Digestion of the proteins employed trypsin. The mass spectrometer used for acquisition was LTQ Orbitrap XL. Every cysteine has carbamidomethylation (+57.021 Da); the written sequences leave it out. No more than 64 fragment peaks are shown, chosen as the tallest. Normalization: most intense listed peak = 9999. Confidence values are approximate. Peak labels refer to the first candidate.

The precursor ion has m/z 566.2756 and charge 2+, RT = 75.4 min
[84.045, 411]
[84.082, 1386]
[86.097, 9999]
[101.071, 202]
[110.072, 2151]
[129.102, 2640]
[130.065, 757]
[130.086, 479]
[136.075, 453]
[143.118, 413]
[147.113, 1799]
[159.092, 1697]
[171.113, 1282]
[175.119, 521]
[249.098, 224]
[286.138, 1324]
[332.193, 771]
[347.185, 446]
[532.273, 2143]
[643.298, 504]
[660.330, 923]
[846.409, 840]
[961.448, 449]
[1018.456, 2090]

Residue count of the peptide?
Its length is 10 residues.

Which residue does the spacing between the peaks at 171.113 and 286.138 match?
It works out to 115.025, which fits aspartate (D) (residue mass 115.027).

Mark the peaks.
86.097 imm L/I | 129.102 y1-H2O | 532.273 y5 | 1018.456 y9 | 147.113 y1 | 159.092 imm W | 84.082 imm K-NH3 | 286.138 b3 | 171.113 b2 | 660.330 y6 | 846.409 y7 | 332.193 y3 | 643.298 y6-NH3 | 130.086 y1-NH3 | 143.118 a2 | 84.045 imm E-H2O | 101.071 imm Q

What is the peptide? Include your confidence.
LGDWQAEGQK
Probability: 0.99

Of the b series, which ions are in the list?
b2 and b3.

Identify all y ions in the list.
y1, y3, y5, y6, y7 and y9.

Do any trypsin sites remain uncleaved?
There are none.